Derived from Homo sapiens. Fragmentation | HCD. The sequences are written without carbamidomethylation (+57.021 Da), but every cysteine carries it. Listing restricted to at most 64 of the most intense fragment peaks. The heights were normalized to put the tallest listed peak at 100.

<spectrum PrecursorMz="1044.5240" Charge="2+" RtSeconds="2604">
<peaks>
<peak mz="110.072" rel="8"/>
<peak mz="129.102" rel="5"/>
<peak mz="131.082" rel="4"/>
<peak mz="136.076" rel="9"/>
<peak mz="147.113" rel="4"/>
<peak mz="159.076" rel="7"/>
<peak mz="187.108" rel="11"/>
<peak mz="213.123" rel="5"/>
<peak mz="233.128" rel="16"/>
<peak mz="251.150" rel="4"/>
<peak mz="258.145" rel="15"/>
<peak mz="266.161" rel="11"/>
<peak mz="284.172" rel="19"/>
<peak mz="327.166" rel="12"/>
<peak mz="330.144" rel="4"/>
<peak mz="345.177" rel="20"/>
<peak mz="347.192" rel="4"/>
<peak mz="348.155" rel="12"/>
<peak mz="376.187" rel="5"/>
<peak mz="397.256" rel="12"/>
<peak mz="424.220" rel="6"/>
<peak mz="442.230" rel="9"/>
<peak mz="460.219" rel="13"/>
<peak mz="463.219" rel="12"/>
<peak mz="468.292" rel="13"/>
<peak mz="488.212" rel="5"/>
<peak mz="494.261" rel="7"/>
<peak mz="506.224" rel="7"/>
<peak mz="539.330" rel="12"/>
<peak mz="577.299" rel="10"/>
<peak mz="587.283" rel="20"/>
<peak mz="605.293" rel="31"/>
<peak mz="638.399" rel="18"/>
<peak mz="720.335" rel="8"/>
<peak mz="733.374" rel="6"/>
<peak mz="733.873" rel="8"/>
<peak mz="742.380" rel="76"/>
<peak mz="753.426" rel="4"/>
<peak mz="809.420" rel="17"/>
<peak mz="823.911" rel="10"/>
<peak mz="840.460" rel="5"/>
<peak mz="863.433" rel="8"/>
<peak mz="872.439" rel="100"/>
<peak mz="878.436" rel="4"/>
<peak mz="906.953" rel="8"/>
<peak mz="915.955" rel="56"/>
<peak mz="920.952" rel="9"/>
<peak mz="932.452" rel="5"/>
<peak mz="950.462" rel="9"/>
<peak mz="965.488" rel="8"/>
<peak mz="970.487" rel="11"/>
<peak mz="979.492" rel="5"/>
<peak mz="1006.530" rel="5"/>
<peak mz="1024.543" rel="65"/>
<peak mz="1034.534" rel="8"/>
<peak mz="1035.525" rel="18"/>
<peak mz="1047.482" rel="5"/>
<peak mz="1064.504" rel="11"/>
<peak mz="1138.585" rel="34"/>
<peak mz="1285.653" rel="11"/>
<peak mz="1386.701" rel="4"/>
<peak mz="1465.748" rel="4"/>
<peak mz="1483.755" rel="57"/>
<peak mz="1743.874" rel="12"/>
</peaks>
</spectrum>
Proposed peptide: SAVSPYPTFNPSSDVAALHK - 99%
PTMs: none; Calculated monoisotopic mass: 2087.0324 Da; Precursor error: +0.5 ppm; Backbone bonds with an ion: 17 of 19; Taxon: Homo sapiens; Observed mass: 2087.033 Da
Fragment assignments:
110.072 imm(H)
129.102 y1-H2O
131.082 a2
136.076 imm(Y)
147.113 y1
159.076 b2
187.108 int VS
251.150 int LH
258.145 b3
266.161 y2-H2O
284.172 y2
327.166 b4-H2O
330.144 int SPY-H2O
345.177 b4
348.155 int SPY
397.256 y3
424.220 b5-H2O
442.230 b5
460.219 int PTFN
468.292 y4
539.330 y5
577.299 a6
587.283 b6-H2O
605.293 b6
638.399 y6
720.335 int PYPTFN
733.374 y14-H2O(2+)
733.873 y14-NH3(2+)
742.380 y14(2+)
753.426 y7
823.911 y15(2+)
840.460 y8
863.433 y16-H2O(2+)
872.439 y16(2+)
906.953 y17-H2O(2+)
915.955 y17(2+)
932.452 b9-H2O
950.462 b9
965.488 y18(2+)
1006.530 y10-H2O
1024.543 y10
1035.525 p-H2O(2+)
1047.482 b10-NH3
1064.504 b10
1138.585 y11
1285.653 y12
1386.701 y13
1465.748 y14-H2O
1483.755 y14
1743.874 y16